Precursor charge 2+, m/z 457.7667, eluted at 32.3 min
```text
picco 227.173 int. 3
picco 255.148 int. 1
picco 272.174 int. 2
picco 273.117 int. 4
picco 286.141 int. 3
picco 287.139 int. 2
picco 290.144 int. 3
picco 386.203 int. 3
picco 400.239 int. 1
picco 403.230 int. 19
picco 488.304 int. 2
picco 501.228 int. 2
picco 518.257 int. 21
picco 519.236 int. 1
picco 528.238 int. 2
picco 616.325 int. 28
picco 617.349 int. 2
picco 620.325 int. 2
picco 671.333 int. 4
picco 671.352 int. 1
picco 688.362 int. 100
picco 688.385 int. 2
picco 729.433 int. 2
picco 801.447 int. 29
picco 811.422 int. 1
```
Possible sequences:
1. ILAVDIDR, probability 99%
Elemental formula: C40H71N11O13; Monoisotopic mass: 913.5233 Da; Mass error: -4.8 ppm; Backbone bonds with an ion: 5 of 7; Protein's organism: Caulobacter vibrioides; Observed mass: 913.519 Da; Residues the ladder does not order: A3-V4, D7-R8
Matched peaks: y6 = 688.362, y7 = 801.447, y4 = 518.257, y3 = 403.230, y2-NH3 = 273.117, y6-NH3 = 671.333, b2 = 227.173, y2 = 290.144, y3-NH3 = 386.203, internal AVD = 286.141, y4-NH3 = 501.228

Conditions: The biological source of the sample is Caulobacter vibrioides NA1000. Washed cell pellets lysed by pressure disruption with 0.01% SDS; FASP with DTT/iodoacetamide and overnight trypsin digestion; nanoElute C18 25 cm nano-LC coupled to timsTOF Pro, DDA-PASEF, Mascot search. Sample conditions: strain: NA1000; material: whole cells. The peptides result from digestion with trypsin. Instrument: timsTOF Pro.